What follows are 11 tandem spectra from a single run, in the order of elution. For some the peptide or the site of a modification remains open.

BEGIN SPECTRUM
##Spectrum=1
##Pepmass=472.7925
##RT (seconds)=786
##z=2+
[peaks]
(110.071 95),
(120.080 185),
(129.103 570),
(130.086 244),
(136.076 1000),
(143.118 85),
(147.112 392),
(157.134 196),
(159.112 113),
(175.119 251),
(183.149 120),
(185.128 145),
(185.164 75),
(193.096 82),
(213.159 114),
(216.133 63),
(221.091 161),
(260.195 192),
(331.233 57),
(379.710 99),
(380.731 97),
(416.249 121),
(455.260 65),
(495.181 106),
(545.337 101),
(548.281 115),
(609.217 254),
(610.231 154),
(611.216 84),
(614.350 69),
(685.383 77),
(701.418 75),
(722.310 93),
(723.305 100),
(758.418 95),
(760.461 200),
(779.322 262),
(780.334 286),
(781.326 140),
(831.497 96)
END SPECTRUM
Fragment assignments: 147.112: y1, 260.195: y2, 331.233: y3, 545.337: y5, 760.461: y7, 380.731: y7 2+, 831.497: y8, 416.249: y8 2+, 185.128: b2, 614.350: b6, 685.383: b7, 129.103: y1-H2O, 130.086: y1-NH3, 157.134: a2
Candidates:
- LASKVDAIK	secure, 99%
Elemental formula: C42H77N11O13; Order not fixed by the main ion series: S3-K4, V5-D6

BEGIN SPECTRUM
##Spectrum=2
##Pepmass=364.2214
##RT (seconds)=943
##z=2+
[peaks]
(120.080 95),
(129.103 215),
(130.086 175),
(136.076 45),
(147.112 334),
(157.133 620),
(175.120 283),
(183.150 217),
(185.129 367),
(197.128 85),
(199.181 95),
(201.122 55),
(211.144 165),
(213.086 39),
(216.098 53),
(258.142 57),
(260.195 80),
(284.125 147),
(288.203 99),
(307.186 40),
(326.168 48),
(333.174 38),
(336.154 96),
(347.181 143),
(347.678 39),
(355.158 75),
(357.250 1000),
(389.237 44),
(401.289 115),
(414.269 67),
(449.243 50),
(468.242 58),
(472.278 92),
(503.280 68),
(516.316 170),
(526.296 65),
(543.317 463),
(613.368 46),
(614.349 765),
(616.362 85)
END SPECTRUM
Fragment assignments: 147.112: y1, 260.195: y2, 357.250: y3, 472.278: y4, 543.317: y5, 614.349: y6, 185.129: b2, 468.242: b5, 129.103: y1-H2O, 130.086: y1-NH3, 526.296: y5-NH3, 157.133: a2, 183.150: int. PI-CO, 211.144: int. PI, 213.086: int. DP, 284.125: int. ADP, 326.168: int. DPI, 355.158: int. AADP
Candidates:
- LAADPIK	secure, 99%
Elemental formula: C33H58N8O10; Order not fixed by the main ion series: none

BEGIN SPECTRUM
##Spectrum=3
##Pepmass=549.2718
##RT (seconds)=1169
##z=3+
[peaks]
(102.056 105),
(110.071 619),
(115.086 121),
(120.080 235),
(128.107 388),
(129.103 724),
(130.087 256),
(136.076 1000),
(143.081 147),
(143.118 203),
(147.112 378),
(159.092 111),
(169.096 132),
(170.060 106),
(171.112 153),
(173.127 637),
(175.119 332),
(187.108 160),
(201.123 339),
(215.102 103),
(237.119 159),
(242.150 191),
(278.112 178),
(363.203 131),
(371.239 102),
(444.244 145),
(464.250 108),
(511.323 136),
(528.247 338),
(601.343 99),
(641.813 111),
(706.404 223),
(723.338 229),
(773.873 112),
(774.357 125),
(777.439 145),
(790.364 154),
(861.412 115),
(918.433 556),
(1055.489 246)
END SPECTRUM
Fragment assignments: 175.119: y1, 363.203: y3, 464.250: y4, 790.364: y6, 861.412: y7, 918.433: y8, 1055.489: y9, 528.247: y9 2+, 641.813: y12 2+, 723.338: y13 2+, 773.873: y14 2+, 201.123: b2, 173.127: a2, 143.118: int. GI-CO, 171.112: int. GI, 278.112: int. YGG, 110.071: imm H, 136.076: imm Y
Candidates:
- VTYGGIHGAYYTSTR	secure, 99%
Elemental formula: C74H108N20O23; Order not fixed by the main ion series: G4-I6, S13-T14
Probable second peptide in the scan: AAVAAAENGLAPTHPVR, 3+, precursor 548.97. Ions: 143.081: b2, 242.150: b3, 371.239: y3, 706.404: y6, 777.439: y7

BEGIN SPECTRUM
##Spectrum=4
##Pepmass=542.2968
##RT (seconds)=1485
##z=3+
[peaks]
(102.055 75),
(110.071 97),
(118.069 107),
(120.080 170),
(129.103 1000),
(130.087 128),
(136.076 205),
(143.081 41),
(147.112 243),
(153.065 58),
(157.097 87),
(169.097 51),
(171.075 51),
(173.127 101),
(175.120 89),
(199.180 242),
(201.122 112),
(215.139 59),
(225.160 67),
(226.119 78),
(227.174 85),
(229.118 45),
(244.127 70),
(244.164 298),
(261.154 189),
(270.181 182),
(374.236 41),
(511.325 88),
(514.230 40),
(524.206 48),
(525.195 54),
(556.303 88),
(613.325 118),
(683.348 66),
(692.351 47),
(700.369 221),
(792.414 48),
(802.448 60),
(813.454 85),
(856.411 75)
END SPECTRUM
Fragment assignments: 147.112: y1, 261.154: y2, 374.236: y3, 244.164: y4 2+, 802.448: y6, 692.351: y11 2+, 129.103: y1-H2O, 130.087: y1-NH3, 244.127: y2-NH3, 683.348: y11-H2O 2+, 225.160: b2-NH3, 102.055: imm E, 110.071: imm H
Candidates:
- IKEVSHEWELINK	secure, 99%
Elemental formula: C74H117N19O22; Order not fixed by the main ion series: I1-K2, E3-E7, W8-E9

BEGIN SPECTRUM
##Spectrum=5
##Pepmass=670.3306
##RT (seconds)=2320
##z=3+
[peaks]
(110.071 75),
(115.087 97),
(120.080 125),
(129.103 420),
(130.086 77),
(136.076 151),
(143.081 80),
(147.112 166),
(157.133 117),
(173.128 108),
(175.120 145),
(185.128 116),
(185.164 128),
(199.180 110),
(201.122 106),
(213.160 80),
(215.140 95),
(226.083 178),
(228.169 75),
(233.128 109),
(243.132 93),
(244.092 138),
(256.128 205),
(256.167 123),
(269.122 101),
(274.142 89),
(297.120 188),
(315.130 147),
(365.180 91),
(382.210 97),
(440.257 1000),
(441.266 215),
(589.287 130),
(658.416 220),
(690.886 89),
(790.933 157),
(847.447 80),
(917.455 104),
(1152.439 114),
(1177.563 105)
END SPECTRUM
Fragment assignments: 147.112: y1, 917.455: y8, 1177.563: y10, 589.287: y10 2+, 143.081: b2, 129.103: y1-H2O, 130.086: y1-NH3, 115.087: a2, 136.076: imm Y
Candidates:
- AATSDTLTAPYNDLEAVEK	uncertain, 60%

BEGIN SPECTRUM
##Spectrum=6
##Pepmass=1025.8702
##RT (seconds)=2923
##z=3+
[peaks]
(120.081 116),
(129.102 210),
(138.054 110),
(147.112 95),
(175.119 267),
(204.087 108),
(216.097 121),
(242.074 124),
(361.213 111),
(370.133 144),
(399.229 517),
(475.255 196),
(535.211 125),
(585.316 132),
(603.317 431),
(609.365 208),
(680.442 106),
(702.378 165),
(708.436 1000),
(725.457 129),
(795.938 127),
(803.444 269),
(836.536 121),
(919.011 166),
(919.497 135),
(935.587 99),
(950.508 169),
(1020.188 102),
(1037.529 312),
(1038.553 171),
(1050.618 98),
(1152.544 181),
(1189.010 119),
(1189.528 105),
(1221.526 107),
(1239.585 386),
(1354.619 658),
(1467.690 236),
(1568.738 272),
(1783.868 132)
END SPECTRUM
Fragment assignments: 175.119: y1, 361.213: y3, 475.255: y4, 603.317: y5, 702.378: y6, 803.444: y7, 950.508: y8, 1037.529: y9, 1152.544: y10, 1239.585: y11, 1354.619: y12, 1467.690: y13, 1568.738: y14, 1783.868: y16, 399.229: b3, 609.365: b5, 708.436: b6, 836.536: b7, 935.587: b8, 1050.618: b9, 919.011: b16 2+, 585.316: y5-H2O, 795.938: b14-H2O 2+, 680.442: a6, 1020.188: prec-NH3 3+, 216.097: int. SQ, 120.081: imm F
Candidates:
- RIEPLVKVDEISQTIDSDSFTVQNSVR	secure, 99%
Elemental formula: C132H219N37O47; Order not fixed by the main ion series: R1-E3, P4-L5, E10-I11, S12-Q13, S25-V26

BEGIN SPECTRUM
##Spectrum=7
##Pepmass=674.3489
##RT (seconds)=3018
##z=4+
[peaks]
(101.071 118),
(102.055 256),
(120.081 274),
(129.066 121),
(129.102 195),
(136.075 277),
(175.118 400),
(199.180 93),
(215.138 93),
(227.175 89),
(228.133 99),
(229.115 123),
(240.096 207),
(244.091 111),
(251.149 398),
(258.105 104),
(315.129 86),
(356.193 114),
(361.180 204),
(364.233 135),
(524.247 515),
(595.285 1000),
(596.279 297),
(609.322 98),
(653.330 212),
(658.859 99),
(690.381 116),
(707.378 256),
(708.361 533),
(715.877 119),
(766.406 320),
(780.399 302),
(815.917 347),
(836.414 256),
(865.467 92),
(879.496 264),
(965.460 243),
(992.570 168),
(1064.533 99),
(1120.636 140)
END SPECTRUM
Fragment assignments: 175.118: y1, 361.180: y3, 524.247: y4, 595.285: y5, 708.361: y6, 836.414: y7, 965.460: y8, 1064.533: y9, 251.149: b2, 364.233: b3, 707.378: b6, 609.322: b11 2+, 658.859: b12 2+, 715.877: b13 2+, 780.399: b14 2+, 815.917: b15 2+, 865.467: b16 2+, 229.115: int. LD, 240.096: int. EQ-H2O, 244.091: int. NE, 258.105: int. EQ, 315.129: int. NEA, 101.071: imm Q, 102.055: imm E, 136.075: imm Y
Candidates:
- LHLDEVKPEGVVNEAVEQIAYADR	secure, 99%
Elemental formula: C118H188N32O40; Order not fixed by the main ion series: L1-H2, D4-V6, K7-V11, A22-D23

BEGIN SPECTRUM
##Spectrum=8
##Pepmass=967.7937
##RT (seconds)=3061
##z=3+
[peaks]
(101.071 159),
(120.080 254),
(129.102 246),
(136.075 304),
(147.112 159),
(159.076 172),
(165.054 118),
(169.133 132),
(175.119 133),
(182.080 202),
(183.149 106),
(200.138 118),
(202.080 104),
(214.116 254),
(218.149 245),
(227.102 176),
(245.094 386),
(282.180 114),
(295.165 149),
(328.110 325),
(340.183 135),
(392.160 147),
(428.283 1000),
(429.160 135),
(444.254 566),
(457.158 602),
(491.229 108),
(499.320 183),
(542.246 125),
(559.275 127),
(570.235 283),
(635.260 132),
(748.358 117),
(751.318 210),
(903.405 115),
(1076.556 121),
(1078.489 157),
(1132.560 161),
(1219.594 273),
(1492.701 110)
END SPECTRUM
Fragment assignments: 182.080: y1, 295.165: y2, 751.318: y6, 214.116: b2, 635.260: b5, 748.358: b6, 1078.489: b9, 328.110: int. PDD, 340.183: int. PEI, 570.235: int. PDDEI, 120.080: imm F, 136.075: imm Y
Candidates:
- VNYEEISKDPM(ox)KFLTPEIPDDEIY	probable, 90%
Elemental formula: C131H197N27O45S; Order not fixed by the main ion series: V1-N2, Y3-E5, S7-D9, P10-I18, P19-E22

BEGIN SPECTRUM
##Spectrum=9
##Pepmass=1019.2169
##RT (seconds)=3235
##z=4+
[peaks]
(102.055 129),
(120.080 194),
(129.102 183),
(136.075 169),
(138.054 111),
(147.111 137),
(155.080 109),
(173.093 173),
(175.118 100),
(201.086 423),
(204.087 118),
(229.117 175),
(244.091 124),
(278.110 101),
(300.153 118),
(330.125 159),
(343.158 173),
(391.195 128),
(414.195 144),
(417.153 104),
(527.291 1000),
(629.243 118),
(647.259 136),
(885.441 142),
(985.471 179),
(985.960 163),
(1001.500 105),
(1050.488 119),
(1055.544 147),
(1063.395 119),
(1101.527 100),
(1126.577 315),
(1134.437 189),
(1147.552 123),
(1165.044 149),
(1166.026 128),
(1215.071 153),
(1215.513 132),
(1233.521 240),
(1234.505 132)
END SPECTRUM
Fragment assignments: 147.111: y1, 527.291: y4, 1055.544: y9, 1126.577: y10, 885.441: y17 2+, 985.471: y19 2+, 1165.044: y22 2+, 201.086: b2, 330.125: b3, 417.153: b4, 647.259: b6, 1063.395: b10, 1134.437: b11, 1233.521: b12, 129.102: y1-H2O, 629.243: b6-H2O, 1215.513: b12-H2O, 173.093: a2, 229.117: int. VE, 244.091: int. EN, 300.153: int. EAV, 343.158: int. VEN, 414.195: int. VENA, 102.055: imm E
Candidates:
- AEESTEGETEAVVENAVETEAEGEGEATVAAEEAKPPWK	probable, 90%
Elemental formula: C171H265N43O72; Order not fixed by the main ion series: A1-E2, T5-E6, G7-E10, V13-V17, E18-E20, A21-E22, G23-V29, A31-K35, P36-W38

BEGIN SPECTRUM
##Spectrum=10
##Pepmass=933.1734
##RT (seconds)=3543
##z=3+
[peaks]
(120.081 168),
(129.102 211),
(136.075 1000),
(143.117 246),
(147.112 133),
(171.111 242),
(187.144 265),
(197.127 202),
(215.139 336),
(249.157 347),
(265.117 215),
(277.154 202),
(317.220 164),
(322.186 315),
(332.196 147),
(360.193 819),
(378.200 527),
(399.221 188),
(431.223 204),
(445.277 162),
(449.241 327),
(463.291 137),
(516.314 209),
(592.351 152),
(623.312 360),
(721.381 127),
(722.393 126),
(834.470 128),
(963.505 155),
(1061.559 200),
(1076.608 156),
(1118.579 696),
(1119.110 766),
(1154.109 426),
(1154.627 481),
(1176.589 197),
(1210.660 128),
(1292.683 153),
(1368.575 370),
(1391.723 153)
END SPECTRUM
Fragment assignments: 147.112: y1, 317.220: y3, 445.277: y4, 592.351: y5, 721.381: y6, 834.470: y7, 963.505: y8, 1076.608: y9, 1391.723: y12, 1118.579: y20 2+, 1154.109: y21 2+, 1210.660: y22 2+, 215.139: b2, 378.200: b3, 129.102: y1-H2O, 1061.559: y19-NH3 2+, 197.127: b2-H2O, 360.193: b3-H2O, 187.144: a2, 143.117: int. GI-CO, 171.111: int. GI, 249.157: int. YI-CO, 265.117: int. TY, 277.154: int. YI, 449.241: int. TYIA, 120.081: imm F, 136.075: imm Y
Candidates:
- ITYIAPAGQYSLKDTVIELEFQGIK	secure, 99%
Elemental formula: C130H205N29O39; Order not fixed by the main ion series: I1-T2, P6-K13, D14-V16, G23-I24

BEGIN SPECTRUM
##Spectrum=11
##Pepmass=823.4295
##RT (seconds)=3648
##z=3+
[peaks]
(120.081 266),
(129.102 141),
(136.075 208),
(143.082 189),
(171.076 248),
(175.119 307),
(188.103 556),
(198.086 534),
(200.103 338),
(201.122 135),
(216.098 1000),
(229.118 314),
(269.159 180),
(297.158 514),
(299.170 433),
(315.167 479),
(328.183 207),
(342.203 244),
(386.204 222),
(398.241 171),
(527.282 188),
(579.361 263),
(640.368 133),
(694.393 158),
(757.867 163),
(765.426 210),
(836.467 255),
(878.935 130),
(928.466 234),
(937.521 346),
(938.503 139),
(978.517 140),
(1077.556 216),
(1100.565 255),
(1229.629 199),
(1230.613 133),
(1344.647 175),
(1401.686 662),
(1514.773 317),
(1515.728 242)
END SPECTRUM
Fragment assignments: 175.119: y1, 579.361: y4, 694.393: y5, 765.426: y6, 836.467: y7, 937.521: y8, 1100.565: y9, 1229.629: y10, 1344.647: y11, 1401.686: y12, 1514.773: y13, 757.867: y13 2+, 878.935: y15 2+, 928.466: y16 2+, 1077.556: y19 2+, 216.098: b2, 315.167: b3, 386.204: b4, 198.086: b2-H2O, 297.158: b3-H2O, 188.103: a2, 143.082: int. AA, 200.103: int. AQ, 201.122: int. TV, 229.118: int. VE, 299.170: int. VAQ, 342.203: int. VEI, 398.241: int. VAQV, 136.075: imm Y
Candidates:
- NTVAQVVEILGDEYTAADYLKR	secure, 99%
Elemental formula: C109H174N28O37; Order not fixed by the main ion series: N1-T2, Q5-V6, E8-I9, Y19-K21

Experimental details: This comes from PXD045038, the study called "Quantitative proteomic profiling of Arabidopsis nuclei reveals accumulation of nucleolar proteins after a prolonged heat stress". Sample source (organism): Arabidopsis thaliana. The study asks how heat stress changes the nuclear proteome of Arabidopsis seedlings. Nuclei were isolated from 15-day-old Col-0 seedlings at 22 °C, after 37 °C for 4 h or 24 h, and after 24 h recovery at 22 °C, with three biological replicates each, and analysed by label-free quantification. Conditions of this sample: strain: Col-0; material: seedling nuclei; time: 15-day-old seedlings; medium: MS medium with 1% sucrose; extract: nuclear protein extract. Enzyme used for proteolysis: trypsin. Mass spectrometer: Q Exactive Plus.